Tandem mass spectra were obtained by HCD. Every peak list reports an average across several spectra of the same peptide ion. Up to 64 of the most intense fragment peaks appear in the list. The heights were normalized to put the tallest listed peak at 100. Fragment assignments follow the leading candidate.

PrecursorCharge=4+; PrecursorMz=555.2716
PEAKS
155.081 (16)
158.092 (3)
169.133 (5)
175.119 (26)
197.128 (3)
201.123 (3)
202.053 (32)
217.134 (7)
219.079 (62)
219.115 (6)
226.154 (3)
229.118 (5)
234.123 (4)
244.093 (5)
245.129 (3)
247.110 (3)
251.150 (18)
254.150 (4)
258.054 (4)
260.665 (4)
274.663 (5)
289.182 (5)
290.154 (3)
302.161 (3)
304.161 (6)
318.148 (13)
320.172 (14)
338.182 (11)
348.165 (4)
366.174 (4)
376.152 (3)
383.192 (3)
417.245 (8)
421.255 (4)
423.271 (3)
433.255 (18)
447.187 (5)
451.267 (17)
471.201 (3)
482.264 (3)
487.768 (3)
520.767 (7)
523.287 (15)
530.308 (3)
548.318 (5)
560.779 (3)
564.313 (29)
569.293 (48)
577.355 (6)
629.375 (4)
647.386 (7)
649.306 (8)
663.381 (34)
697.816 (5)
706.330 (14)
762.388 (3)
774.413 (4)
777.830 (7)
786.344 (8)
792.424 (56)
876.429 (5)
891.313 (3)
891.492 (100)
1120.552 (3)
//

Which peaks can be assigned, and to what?
158.092 is y(1)-NH3 | 175.119 is y(1) | 217.134 is b(4)-H2O^2 | 251.150 is b(2) | 274.663 is b(5)^2 | 289.182 is y(4)^2 | 320.172 is b(3)-H2O | 338.182 is b(3) | 421.255 is y(3) | 423.271 is a(4) | 433.255 is b(4)-H2O | 451.267 is b(4) | 471.201 is internal PVC[Carbamidomethyl]N | 520.767 is y(8)^2 | 530.308 is b(5)-H2O | 548.318 is b(5) | 560.779 is y(9)-NH3^2 | 569.293 is y(9)^2 | 577.355 is y(4) | 629.375 is b(6)-H2O | 647.386 is b(6) | 649.306 is y(10)^2 | 697.816 is y(11)-NH3^2 | 706.330 is y(11)^2 | 762.388 is y(6)-NH3 | 777.830 is y(12)-NH3^2 | 786.344 is y(12)^2 | 876.429 is y(7)-NH3 | 1120.552 is y(9)-NH3

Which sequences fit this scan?
1) LHSIPVC[Carbamidomethyl]NC[Carbamidomethyl]PFNSDRVFR [secure]

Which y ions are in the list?
y1, y3, y4, y8, y9, y10, y11 and y12.

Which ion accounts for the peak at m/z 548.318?
Ion b(5) is the peak at m/z 548.318: the first 5 residues (LHSIP), charge 1+.

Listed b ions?
b2, b3, b4, b5 and b6.